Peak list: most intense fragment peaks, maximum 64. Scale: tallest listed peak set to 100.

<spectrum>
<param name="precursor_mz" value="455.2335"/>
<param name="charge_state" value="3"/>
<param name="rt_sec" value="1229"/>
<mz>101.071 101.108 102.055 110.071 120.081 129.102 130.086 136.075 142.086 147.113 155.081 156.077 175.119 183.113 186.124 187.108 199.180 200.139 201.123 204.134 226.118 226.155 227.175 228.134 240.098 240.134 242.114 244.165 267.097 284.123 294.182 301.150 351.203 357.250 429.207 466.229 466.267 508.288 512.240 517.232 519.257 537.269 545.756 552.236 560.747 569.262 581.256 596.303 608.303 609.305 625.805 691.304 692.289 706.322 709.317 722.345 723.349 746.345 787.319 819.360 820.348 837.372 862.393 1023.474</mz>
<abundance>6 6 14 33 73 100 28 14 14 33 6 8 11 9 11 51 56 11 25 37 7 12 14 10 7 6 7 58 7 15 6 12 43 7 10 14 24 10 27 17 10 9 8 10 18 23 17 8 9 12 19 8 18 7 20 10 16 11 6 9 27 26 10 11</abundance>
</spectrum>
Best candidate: ILNK(cm)QQDDFGK
Confidence: more likely than not
Observed mass: 1362.679 Da
Peak identities:
- 129.102: y1-18
- 120.081: immonium F
- 199.180: a2
- 187.108: y2-17
- 351.203: y3
- 204.134: y2
- 147.113: y1
- 130.086: y1-17
- 820.348: y7-17
- 512.240: y8^2
- 837.372: y7
- 569.262: y9^2
- 709.317: y6
- 625.805: y10^2
- 560.747: y9-17^2
- 692.289: y6-17
- 581.256: y5
- 227.175: b2
- 466.229: y4
- 301.150: int NK(cm)
- 1023.474: y8
- 200.139: int LN-28
- 186.124: y2-18
- 228.134: int LN
- 429.207: int NK(cm)Q
- 819.360: y7-18
- 691.304: y6-18
- 101.108: immonium K
- 101.071: immonium Q

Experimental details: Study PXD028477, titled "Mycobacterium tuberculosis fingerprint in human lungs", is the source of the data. Species in the dataset: Homo sapiens and Mycobacterium tuberculosis H37Rv. Recorded for this sample: material: exhaled breath condensate; extract: total protein, trypsin digest. The peptides result from digestion with trypsin. Data were collected on Q Exactive HF-X.